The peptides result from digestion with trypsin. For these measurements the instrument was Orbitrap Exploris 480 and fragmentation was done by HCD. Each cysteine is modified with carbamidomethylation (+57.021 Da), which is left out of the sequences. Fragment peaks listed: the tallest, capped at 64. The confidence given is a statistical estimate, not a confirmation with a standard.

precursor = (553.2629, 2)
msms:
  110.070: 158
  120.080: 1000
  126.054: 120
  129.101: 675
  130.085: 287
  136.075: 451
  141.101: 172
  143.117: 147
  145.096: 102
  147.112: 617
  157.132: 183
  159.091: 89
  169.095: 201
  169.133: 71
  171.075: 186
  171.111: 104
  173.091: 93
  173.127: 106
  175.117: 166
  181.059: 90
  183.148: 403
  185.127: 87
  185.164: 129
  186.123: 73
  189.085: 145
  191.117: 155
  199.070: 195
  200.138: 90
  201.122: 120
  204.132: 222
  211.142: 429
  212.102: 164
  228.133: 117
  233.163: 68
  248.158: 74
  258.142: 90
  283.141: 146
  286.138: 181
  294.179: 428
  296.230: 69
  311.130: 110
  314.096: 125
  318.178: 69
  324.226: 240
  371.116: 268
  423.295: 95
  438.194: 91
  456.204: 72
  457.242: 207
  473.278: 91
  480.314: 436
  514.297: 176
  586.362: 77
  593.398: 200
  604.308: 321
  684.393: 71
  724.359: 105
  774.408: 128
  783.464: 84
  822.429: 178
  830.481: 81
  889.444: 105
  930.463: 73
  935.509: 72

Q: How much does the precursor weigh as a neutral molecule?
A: Evaluating 2 × (m/z − 1.00728) gives 1104.511 Da.

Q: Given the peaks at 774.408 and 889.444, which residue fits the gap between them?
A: Observed difference: 115.036. Matching residue: aspartate (D). Residue mass: 115.027.

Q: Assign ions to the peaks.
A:
* 120.08 = F immonium
* 129.10 = y_1-H2O
* 130.09 = y_1-NH3
* 136.08 = Y immonium
* 147.11 = y_1
* 189.09 = a_2
* 199.07 = b_2-H2O
* 286.14 = internal DGL
* 294.18 = y_2
* 314.10 = b_3-H2O
* 318.18 = internal GLF
* 371.12 = b_4-H2O
* 457.24 = y_3
* 604.31 = y_4
* 774.41 = y_6
* 889.44 = y_7

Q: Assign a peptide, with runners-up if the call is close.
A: ESDGLFYFK (prob. 99%)

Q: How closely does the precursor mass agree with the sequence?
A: Compared with the calculated m/z (553.2637), the error amounts to -1.4 ppm.